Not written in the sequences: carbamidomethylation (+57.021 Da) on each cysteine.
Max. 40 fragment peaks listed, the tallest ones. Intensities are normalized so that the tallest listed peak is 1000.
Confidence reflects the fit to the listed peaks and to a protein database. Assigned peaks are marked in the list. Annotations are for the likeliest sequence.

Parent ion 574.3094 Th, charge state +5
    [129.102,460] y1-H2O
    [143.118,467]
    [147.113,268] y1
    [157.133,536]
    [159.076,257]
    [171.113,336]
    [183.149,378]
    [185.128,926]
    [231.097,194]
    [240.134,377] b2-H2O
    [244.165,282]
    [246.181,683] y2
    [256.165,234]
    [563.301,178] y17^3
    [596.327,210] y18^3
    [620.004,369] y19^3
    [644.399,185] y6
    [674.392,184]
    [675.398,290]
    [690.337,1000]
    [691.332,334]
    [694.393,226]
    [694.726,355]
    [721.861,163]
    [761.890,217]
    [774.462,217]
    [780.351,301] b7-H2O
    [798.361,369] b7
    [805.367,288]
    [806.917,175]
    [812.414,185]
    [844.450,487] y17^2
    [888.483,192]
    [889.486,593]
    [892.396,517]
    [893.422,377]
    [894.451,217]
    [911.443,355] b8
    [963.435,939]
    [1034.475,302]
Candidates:
1. EKPQEGEIVAVGSGARDESGKVVALDVK	probable, 90%
Molecular formula: C122H207N35O44; Precursor mass error: +2.4 ppm; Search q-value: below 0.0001; Measured neutral mass: 2866.511 Da
Looks chimeric with: LAASDPTMWR (2+, m/z 574.28): b2 185.128, b3 256.165, y5 690.337, y6 805.367, y7 892.396, y8 963.435, y9 1034.475

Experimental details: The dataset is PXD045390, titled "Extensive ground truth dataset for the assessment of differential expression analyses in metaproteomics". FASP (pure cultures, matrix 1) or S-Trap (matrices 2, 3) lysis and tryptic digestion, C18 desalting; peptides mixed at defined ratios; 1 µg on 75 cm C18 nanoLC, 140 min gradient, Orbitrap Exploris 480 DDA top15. The digesting enzyme was trypsin. For these measurements the instrument was Orbitrap Exploris 480 and fragmentation was done by HCD.